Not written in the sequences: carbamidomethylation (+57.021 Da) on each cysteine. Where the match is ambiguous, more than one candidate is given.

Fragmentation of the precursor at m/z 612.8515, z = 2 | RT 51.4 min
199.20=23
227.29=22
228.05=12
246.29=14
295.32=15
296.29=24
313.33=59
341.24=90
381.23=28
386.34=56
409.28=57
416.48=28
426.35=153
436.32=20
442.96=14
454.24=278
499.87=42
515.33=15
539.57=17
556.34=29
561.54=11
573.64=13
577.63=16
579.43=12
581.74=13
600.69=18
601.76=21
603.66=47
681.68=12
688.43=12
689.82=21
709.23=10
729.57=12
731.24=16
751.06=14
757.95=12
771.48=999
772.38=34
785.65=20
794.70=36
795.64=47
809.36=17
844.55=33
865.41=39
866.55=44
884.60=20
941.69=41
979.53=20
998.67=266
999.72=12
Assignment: LLGGLPEEGLAR
Confidence in the match: high
Alternative assignments: none
Molecular formula: C54H93N15O17 | Calculated mass: 1223.6874 Da | Mass error: +0.9 ppm | Bonds covered: 6 of 11 | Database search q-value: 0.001 | Precursor neutral mass: 1223.688 Da | Residues whose order the peaks leave open: P6-E8, G9-R12
Annotation:
199.20=23 = a2
227.29=22 = b2
228.05=12 = none
246.29=14 = none
295.32=15 = none
296.29=24 = none
313.33=59 = a4
341.24=90 = b4
381.23=28 = none
386.34=56 = y7++
409.28=57 = none
416.48=28 = y4
426.35=153 = a5
436.32=20 = none
442.96=14 = none
454.24=278 = b5
499.87=42 = y10++
515.33=15 = none
539.57=17 = none
556.34=29 = y11++
561.54=11 = none
573.64=13 = none
577.63=16 = none
579.43=12 = none
581.74=13 = none
600.69=18 = none
601.76=21 = none
603.66=47 = none
681.68=12 = none
688.43=12 = none
689.82=21 = none
709.23=10 = none
729.57=12 = none
731.24=16 = none
751.06=14 = none
757.95=12 = none
771.48=999 = y7
772.38=34 = y7 iso1
785.65=20 = none
794.70=36 = none
795.64=47 = none
809.36=17 = none
844.55=33 = none
865.41=39 = none
866.55=44 = none
884.60=20 = y8
941.69=41 = y9
979.53=20 = none
998.67=266 = y10
999.72=12 = y10 iso1

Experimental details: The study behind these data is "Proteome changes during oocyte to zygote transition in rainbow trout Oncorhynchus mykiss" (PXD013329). The analysed material came from Oncorhynchus mykiss. Sample details: material: egg; extract: 1% SDS lysate, in-gel trypsin digest. Peptides were produced with trypsin as the protease. The spectra come from LTQ Orbitrap Elite, and fragmentation was by CID. Fragment masses are of low resolution, good to about 0.5 m/z.